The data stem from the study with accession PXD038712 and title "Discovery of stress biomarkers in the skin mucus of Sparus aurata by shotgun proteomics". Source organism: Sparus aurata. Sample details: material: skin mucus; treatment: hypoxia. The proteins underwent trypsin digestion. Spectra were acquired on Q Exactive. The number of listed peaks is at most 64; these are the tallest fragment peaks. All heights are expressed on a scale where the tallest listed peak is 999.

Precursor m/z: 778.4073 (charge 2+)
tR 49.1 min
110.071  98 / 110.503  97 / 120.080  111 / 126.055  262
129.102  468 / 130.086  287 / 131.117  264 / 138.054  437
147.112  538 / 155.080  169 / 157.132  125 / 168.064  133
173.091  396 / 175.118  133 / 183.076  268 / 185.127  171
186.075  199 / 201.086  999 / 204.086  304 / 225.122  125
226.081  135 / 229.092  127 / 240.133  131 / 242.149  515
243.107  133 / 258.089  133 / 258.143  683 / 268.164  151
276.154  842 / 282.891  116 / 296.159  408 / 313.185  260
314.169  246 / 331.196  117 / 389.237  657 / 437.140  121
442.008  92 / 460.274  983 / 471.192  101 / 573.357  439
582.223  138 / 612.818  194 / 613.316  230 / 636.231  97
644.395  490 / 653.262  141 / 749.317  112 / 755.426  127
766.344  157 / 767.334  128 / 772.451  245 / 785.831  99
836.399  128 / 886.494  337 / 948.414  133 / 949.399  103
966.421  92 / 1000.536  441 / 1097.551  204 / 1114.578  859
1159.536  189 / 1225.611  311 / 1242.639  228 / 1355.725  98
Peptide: EALQNNNQALAIEK
Confidence: 0.99
Modified residues: none; Chemical formula: C65H110N20O24; Monoisotopic mass: 1554.8002 Da; Precursor mass error: -0.1 ppm; Explained intensity: 74%; Bonds covered: 12 of 13; Precursor neutral mass: 1554.800 Da
Labelled peaks: {"201.086": "b2", "460.274": "y4", "1114.578": "y10", "276.154": "y2", "258.143": "y2-H2O", "389.237": "y3", "147.112": "y1", "242.149": "internal-LQ", "644.395": "y6", "129.102": "y1-H2O", "1000.536": "y9", "573.357": "y5", "296.159": "b3-H2O", "173.091": "a2", "886.494": "y8", "1225.611": "y11-NH3", "130.086": "y1-NH3", "183.076": "b2-H2O", "313.185": "internal-ALQ", "314.169": "b3", "772.451": "y7", "613.316": "y11-H2O 2+ isotope", "1242.639": "y11", "1097.551": "y10-NH3", "612.818": "y11-H2O 2+", "185.127": "internal-AL", "766.344": "b7-H2O", "243.107": "internal-QN", "767.334": "b7-NH3", "229.092": "internal-NN", "755.426": "y7-NH3", "157.132": "internal-AL-CO", "471.192": "internal-QNNN", "1355.725": "y12", "966.421": "b9-NH3"}